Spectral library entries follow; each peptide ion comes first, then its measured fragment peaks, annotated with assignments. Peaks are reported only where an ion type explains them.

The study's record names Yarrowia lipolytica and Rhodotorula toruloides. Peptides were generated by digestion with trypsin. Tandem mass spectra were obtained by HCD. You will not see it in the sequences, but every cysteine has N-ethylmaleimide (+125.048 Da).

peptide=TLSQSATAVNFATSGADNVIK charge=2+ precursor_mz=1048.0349
130.085	57	y1-NH3
147.112	102	y1
187.143	255	a2
215.138	188	b2
216.097	153	int(SQ)
260.196	111	y2
285.119	83	int(SQS-H2O)
302.169	70	b3
303.130	62	int(SQS)
331.161	51	int(SATA)
359.264	72	y3
412.216	59	b4-H2O
430.226	75	b4
473.309	156	y4
499.247	73	b5-H2O
517.263	118	b5
553.272	74	y11-NH3 2+
570.291	110	b6-H2O
671.329	112	b7-H2O
716.388	175	y7
742.369	166	b8-H2O
760.385	61	b8
803.421	181	y8
841.447	55	b9-H2O
904.469	375	y9
975.505	346	y10
1039.526	185	precursor-NH3 2+
1122.577	280	y11
1236.619	684	y12
1237.620	999	y12 13C
1335.686	295	y13
1406.715	277	y14
1407.725	470	y14 13C
Certainty: confident, 99%

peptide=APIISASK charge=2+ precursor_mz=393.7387
129.101	84	y1-H2O
130.085	44	y1-NH3
141.101	323	a2
147.112	85	y1
159.076	14	int(SA)
169.096	223	b2
183.148	392	int(PI-CO)
199.179	55	int(II-CO)
201.122	13	int(IS)
211.143	176	int(PI)
216.133	58	y2-H2O
227.174	35	int(II)
234.144	169	y2
246.108	16	int(SAS)
282.180	68	b3
287.171	11	y3-H2O
296.197	14	int(IIS-H2O)
305.181	98	y3
314.205	21	int(IIS)
324.226	36	int(PII)
349.215	27	y7-H2O 2+
358.220	999	y7 2+
359.192	29	int(ISAS)
374.201	22	y4-H2O
411.258	16	int(PIIS)
464.284	19	b5-H2O
482.294	15	b5
487.287	52	y5-H2O
505.297	754	y5
569.328	13	int(PIISAS)
600.372	24	y6-H2O
618.381	642	y6
715.433	161	y7
Certainty: confident, 99%

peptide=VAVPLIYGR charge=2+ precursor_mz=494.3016
136.075	16	Y immonium
143.117	103	a2
171.112	338	b2
175.118	28	y1
183.148	63	int(PL-CO)
211.143	68	int(PL)
268.164	12	int(AVP)
270.180	73	b3
324.227	18	int(PLI)
359.715	557	y6 2+
395.203	65	y3
409.249	88	y7 2+
508.287	143	y4
621.372	99	y5
701.400	14	y6-NH3
718.423	999	y6
817.491	85	y7
888.529	44	y8
Certainty: confident, 99%